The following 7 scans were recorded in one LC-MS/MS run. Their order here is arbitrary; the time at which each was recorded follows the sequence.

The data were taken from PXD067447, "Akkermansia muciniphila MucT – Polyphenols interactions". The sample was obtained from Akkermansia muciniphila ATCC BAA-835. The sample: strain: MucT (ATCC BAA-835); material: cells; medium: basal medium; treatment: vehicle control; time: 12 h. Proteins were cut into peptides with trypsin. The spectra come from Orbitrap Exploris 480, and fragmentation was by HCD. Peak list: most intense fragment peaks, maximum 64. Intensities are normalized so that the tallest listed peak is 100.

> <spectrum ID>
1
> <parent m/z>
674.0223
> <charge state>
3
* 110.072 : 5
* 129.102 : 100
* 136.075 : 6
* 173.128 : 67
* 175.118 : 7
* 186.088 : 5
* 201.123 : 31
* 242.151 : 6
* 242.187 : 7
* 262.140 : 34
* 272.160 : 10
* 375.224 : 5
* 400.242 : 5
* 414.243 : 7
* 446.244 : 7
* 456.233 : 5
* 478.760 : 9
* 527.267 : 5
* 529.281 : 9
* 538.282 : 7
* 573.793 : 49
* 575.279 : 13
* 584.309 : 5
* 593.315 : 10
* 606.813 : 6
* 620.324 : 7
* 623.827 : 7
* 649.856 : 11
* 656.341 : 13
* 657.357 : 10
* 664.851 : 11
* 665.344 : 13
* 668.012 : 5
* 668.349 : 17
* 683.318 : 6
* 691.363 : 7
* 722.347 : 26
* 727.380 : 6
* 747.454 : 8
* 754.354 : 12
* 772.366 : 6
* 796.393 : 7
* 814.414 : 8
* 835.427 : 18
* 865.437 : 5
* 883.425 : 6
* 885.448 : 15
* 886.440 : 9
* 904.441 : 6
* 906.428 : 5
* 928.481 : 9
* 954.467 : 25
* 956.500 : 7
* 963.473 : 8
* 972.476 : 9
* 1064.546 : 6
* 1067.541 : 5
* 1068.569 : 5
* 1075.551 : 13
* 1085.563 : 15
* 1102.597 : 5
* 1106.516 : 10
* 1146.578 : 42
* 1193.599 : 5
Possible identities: {"ERKDKAVETQLFEEAAR": "99%"}
Fragment ions:
ion	m/z
y1	175.118
b3	414.243
y4	446.244
b8 2+	478.760
b4	529.281
y5	575.279
b10-H2O 2+	584.309
b10 2+	593.315
b11 2+	649.856
b5	657.357
prec-H2O 3+	668.012
prec-NH3 3+	668.349
y6	722.347
y7	835.427
b8	956.500
y8	963.473
y9	1064.546
y10	1193.599
tR = 21.8 min

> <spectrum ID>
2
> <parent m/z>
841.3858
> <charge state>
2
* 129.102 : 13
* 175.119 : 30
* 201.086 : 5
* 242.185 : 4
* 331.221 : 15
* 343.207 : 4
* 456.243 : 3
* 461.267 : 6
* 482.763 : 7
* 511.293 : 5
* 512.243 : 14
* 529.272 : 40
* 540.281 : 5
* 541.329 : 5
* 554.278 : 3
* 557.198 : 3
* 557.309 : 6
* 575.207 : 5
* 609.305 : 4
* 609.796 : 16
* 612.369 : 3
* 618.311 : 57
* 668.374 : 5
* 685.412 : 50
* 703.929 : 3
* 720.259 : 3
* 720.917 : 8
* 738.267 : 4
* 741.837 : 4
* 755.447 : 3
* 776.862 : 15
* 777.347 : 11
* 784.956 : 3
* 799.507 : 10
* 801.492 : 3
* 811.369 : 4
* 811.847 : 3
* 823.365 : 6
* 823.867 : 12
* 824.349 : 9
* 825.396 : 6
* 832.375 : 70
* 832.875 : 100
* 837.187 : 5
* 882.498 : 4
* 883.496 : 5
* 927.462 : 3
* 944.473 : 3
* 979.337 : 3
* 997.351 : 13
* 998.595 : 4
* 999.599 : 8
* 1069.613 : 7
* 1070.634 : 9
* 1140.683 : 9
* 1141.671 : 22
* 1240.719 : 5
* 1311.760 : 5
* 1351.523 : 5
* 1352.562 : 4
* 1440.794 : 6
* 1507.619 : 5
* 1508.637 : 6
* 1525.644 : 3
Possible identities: {"EAMDQYGSDKPERR": "99%"}
Fragment ions:
ion	m/z
y1	175.119
b2	201.086
y2	331.221
internal-KPER	511.293
y4-NH3	540.281
y9 2+	554.278
b5-H2O	557.198
y4	557.309
b5	575.207
y10-H2O 2+	609.305
y10-NH3 2+	609.796
y10 2+	618.311
y5-NH3	668.374
y5	685.412
b6-H2O	720.259
b6	738.267
y13 2+	776.862
prec-H2O 2+	832.375
prec-NH3 2+	832.875
y8-NH3	927.462
y8	944.473
b9-H2O	979.337
b9	997.351
b12	1351.523
b13	1507.619
tR = 9.2 min

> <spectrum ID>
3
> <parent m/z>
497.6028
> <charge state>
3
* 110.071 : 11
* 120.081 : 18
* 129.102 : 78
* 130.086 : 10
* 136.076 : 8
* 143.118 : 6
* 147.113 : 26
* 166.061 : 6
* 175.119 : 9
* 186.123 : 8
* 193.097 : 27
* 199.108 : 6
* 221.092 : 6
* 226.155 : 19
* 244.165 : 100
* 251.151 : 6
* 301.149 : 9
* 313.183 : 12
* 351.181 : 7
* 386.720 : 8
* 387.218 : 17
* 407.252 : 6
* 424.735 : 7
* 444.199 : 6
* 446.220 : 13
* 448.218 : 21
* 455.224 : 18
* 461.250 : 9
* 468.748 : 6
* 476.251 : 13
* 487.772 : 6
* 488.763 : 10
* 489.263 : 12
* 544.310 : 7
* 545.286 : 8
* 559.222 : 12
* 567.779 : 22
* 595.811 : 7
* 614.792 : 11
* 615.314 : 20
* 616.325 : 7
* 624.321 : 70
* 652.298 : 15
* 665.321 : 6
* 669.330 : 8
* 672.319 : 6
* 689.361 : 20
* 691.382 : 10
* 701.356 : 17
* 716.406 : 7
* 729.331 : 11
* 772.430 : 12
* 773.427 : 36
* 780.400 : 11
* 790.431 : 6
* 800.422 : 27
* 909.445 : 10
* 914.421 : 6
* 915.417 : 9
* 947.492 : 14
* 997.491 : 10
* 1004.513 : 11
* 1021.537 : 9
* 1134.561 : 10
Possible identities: {"IHRYMVFGKDPK": "99%"}
Fragment ions:
ion	m/z
imm. H	110.071
imm. F	120.081
y1-H2O	129.102
y1-NH3	130.086
imm. Y	136.076
y1	147.113
internal-GK	186.123
y2-H2O	226.155
y2	244.165
b2	251.151
internal-GKD	301.149
b5 2+	351.181
y7-H2O 2+	386.720
y7-NH3 2+	387.218
b3	407.252
internal-FGKD	448.218
y8 2+	461.250
y5	544.310
b10-H2O 2+	615.314
b10 2+	624.321
y11 2+	689.361
y6	691.382
b5	701.356
y7-H2O	772.430
y7-NH3	773.427
b6	800.422
b7	947.492
b8	1004.513
Apparently also in the isolation window: KEAFVGGAGIDHCGK/3 at m/z 496.91, with b4 476.251, y6 672.319, y7 729.331, y10 914.421
tR = 13.6 min

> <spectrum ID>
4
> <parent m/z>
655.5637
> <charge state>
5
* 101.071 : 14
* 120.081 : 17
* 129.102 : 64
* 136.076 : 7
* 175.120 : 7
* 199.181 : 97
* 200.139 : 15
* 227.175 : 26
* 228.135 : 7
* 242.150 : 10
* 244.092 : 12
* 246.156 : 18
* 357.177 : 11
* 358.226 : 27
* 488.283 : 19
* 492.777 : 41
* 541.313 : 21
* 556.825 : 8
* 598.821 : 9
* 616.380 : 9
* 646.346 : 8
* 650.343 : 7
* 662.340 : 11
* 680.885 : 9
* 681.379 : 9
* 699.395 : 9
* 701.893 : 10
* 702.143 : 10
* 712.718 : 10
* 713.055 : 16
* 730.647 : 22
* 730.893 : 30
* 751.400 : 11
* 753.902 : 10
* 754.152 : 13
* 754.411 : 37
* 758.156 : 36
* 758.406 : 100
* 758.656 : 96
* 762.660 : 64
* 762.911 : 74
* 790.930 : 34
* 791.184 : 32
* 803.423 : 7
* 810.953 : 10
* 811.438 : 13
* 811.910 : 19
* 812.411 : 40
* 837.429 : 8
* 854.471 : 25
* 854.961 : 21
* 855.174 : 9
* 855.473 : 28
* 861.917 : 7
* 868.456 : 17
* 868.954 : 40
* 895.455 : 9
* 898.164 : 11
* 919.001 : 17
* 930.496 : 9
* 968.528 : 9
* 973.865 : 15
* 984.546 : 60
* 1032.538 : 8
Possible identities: {"IIQDLQAKIDGNKESLFTFKPGDVKLEAR": "99%"}
Fragment ions:
ion	m/z
imm. Q	101.071
imm. F	120.081
y1	175.120
a2	199.181
b2	227.175
y2	246.156
internal-IQD	357.177
y6 2+	358.226
y4	488.283
y9 2+	492.777
y10 2+	556.825
y5	616.380
b12-H2O 2+	646.346
y12 2+	680.885
y19 3+	712.718
y19 3+ isotope	713.055
y13 2+	754.411
y14 2+	810.953
y15 2+	854.471
y16 2+	919.001
y26 3+	973.865
y9	984.546
tR = 31.6 min

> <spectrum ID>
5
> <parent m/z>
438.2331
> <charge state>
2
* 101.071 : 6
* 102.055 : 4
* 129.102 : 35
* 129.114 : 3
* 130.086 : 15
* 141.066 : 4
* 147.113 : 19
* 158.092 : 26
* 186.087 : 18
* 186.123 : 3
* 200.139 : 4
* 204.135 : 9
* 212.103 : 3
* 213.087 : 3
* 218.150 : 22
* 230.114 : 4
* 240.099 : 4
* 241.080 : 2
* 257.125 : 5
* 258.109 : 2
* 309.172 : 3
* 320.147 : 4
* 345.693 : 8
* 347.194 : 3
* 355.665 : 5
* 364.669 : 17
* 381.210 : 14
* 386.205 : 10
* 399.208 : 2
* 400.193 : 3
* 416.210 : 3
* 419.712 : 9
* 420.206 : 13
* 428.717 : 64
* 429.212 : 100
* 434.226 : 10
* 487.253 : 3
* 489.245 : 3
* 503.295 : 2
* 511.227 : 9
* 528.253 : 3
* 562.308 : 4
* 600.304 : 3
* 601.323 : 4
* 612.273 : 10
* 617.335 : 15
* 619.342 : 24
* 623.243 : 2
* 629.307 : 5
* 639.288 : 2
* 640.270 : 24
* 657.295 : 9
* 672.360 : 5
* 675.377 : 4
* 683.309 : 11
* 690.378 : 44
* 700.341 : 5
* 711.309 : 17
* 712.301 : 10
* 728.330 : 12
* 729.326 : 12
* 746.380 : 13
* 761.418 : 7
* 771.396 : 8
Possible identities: {"NAAGKTEGK": "99%"}
Fragment ions:
ion	m/z
imm. E	102.055
y1-H2O	129.102
y1-NH3	130.086
y1	147.113
a2	158.092
b2	186.087
y2-H2O	186.123
y2	204.135
b3-NH3	240.099
b3	257.125
y7 2+	345.693
y8 2+	381.210
y4-H2O	416.210
y4	434.226
y6	619.342
y7	690.378
y8	761.418
tR = 5.2 min

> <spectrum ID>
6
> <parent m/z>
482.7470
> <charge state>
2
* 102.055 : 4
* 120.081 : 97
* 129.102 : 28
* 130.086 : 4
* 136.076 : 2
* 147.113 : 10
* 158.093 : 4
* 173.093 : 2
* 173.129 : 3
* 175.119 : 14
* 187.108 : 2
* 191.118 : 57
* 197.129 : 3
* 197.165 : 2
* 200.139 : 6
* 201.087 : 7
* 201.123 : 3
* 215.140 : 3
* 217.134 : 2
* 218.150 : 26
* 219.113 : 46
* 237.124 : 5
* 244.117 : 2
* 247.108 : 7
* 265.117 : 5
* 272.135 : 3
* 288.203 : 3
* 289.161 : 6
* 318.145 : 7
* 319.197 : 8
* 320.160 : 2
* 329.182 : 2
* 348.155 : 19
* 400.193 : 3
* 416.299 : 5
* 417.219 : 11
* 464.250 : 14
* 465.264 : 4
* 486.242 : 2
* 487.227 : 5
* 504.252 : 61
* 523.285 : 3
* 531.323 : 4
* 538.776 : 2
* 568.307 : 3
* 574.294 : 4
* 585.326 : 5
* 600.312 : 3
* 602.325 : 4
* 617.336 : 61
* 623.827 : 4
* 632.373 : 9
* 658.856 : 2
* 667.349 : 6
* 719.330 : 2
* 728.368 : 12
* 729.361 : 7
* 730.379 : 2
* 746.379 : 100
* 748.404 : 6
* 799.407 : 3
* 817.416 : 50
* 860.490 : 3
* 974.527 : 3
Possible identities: {"FAELSQNR": "99%"}
Fragment ions:
ion	m/z
imm. E	102.055
imm. F	120.081
y1-NH3	158.093
internal-AE-CO	173.093
internal-LS-CO	173.129
y1	175.119
a2	191.118
internal-AE	201.087
internal-LS	201.123
b2	219.113
y4-NH3 2+	244.117
y2-NH3	272.135
y2	289.161
a3	320.160
internal-LSQ	329.182
b3	348.155
y3-NH3	400.193
y3	417.219
y4-H2O	486.242
y4-NH3	487.227
y4	504.252
y5-NH3	600.312
y5	617.336
y6-H2O	728.368
y6	746.379
y7-H2O	799.407
y7	817.416
Apparently also in the isolation window: KLGTANLDTDKIR/3 at m/z 482.28, with y2 288.203, y3 416.299, y4 531.323, y5 632.373, y8 974.527
tR = 14.1 min

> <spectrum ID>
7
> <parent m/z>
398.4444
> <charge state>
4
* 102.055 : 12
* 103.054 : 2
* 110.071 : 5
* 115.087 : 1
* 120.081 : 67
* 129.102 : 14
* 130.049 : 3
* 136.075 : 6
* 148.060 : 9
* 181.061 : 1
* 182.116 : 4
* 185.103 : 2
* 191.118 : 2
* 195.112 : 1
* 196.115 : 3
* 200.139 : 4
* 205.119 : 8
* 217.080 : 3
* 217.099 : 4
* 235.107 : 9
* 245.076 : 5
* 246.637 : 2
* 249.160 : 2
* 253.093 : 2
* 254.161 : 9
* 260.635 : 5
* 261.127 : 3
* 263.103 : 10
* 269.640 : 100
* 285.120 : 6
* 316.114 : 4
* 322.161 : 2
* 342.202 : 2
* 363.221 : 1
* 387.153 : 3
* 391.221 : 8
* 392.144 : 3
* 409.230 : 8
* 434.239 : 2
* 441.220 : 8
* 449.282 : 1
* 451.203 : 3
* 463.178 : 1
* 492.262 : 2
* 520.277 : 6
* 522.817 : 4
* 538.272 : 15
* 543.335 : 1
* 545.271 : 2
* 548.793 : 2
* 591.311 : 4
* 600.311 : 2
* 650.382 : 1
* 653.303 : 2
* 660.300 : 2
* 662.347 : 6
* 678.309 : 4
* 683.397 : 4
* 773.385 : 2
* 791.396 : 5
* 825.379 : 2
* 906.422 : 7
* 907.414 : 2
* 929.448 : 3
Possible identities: {"FDEAAKYIDPRHE": "99%"}
Fragment ions:
ion	m/z
imm. E	102.055
imm. H	110.071
imm. F	120.081
y1-H2O	130.049
imm. Y	136.075
y1	148.060
internal-AK	200.139
internal-DE-CO	217.080
a2	235.107
internal-DE	245.076
internal-PR	254.161
y4-H2O 2+	260.635
y4-NH3 2+	261.127
b2	263.103
y4 2+	269.640
y2	285.120
internal-DEA	316.114
internal-DEAA	387.153
internal-PRH	391.221
b3	392.144
internal-AAKY	434.239
y3	441.220
b4	463.178
internal-KYID	520.277
y4	538.272
y10-H2O 2+	591.311
y10 2+	600.311
y5	653.303
b7	825.379
y7	929.448
tR = 19.3 min